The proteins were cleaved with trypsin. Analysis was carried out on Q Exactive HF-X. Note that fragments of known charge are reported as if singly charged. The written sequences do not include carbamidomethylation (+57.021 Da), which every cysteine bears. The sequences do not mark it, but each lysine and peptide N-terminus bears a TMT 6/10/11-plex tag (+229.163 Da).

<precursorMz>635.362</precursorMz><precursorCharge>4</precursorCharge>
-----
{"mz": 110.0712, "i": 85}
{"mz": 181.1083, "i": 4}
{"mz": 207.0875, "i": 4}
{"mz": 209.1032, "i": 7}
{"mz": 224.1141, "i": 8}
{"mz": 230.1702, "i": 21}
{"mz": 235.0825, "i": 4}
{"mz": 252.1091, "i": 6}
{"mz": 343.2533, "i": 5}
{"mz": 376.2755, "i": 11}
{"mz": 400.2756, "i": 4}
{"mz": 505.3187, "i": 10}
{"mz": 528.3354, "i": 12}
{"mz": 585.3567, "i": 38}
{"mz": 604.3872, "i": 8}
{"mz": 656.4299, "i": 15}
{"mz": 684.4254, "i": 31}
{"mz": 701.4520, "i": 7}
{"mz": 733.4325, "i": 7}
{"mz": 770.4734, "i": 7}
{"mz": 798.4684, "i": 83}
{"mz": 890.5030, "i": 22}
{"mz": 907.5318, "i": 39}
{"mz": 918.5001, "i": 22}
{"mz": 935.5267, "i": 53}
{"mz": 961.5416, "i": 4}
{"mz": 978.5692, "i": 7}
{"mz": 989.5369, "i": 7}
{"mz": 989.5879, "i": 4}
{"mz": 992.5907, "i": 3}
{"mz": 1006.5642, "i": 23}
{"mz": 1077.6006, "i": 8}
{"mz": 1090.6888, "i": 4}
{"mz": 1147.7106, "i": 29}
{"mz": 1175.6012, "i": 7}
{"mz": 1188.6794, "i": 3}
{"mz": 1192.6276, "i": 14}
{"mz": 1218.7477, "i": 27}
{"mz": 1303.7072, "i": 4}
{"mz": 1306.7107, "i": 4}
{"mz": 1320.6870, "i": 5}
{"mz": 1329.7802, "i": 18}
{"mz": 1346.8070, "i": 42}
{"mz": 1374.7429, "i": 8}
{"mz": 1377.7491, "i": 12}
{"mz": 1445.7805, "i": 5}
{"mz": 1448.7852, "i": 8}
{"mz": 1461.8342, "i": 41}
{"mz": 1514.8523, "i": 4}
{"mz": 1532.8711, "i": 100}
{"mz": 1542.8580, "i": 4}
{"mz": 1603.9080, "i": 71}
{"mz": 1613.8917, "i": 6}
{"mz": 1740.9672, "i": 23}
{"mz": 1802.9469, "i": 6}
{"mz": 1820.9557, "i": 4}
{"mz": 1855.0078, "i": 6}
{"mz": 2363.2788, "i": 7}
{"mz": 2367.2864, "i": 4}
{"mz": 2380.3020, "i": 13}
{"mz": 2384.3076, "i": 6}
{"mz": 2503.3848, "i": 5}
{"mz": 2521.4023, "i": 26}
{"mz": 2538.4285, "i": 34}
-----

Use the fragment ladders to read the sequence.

A precursor at m/z 635.362 with charge 4+ means a neutral mass of 2537.419 Da.

Series: y; read from: C-terminus; start: water plus a proton (19.018):
y1 376.2755: +357.2577 = K(+229.16)
y2 505.3187: +129.0432 = E
y3 604.3872: +99.0685 = V
y4 733.4325: +129.0453 = E
y5 1090.6888: +357.2563 = K(+229.16)
y6 1147.7106: +57.0218 = G
y7 1218.7477: +71.0371 = A
y8 1346.8070: +128.0593 = Q
y9 1461.8342: +115.0272 = D
y10 1532.8711: +71.0369 = A
y11 1603.9080: +71.0369 = A
y12 1740.9672: +137.0592 = H
y13 1855.0078: +114.0406 = N
What remains between the final y ion and the whole peptide (MH+)? 683.42 = a stretch that the mass alone does not identify

Take a proton (1.007) as the start and read the b series from the N-terminus:
b1 343.2533: +342.2460 = L/I with the terminal +229.16
b2 400.2756: +57.0223 = G
b3 528.3354: +128.0598 = Q
b4 585.3567: +57.0213 = G
b5 684.4254: +99.0687 = V
b6 798.4684: +114.0430 = N
b7 935.5267: +137.0583 = H
b8 1006.5642: +71.0375 = A
b9 1077.6006: +71.0364 = A
b10 1192.6276: +115.0270 = D
b11 1320.6870: +128.0594 = Q

With a calculated mass of 2537.417 Da, LGQGVNHAADQAGKEVEK is the matched peptide. The mass differences alone cannot distinguish L from I.

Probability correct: 99%
Assignments: imm H at 110.0712; int(HA-CO) at 181.1083; int(HA) at 209.1032; int(NH-CO) at 224.1141; intact tag at 230.1702; int(NH) at 252.1091; b(1) at 343.2533; y(1) at 376.2755; b(2) at 400.2756; y(2) at 505.3187; b(3) at 528.3354; b(4) at 585.3567; y(3) at 604.3872; a(5) at 656.4299; b(5) at 684.4254; y(4) at 733.4325; a(6) at 770.4734; b(6) at 798.4684; a(7) at 907.5318; b(7)-NH3 at 918.5001; b(7) at 935.5267; a(8) at 978.5692; b(8)-NH3 at 989.5369; b(8) at 1006.5642; b(9) at 1077.6006; y(5) at 1090.6888; y(6) at 1147.7106; b(10)-NH3 at 1175.6012; b(10) at 1192.6276; y(7) at 1218.7477; b(11) at 1320.6870; y(8)-NH3 at 1329.7802; y(8) at 1346.8070; y(9) at 1461.8342; y(10)-H2O at 1514.8523; y(10) at 1532.8711; y(11) at 1603.9080; y(12) at 1740.9672; y(13) at 1855.0078; parent at 2538.4285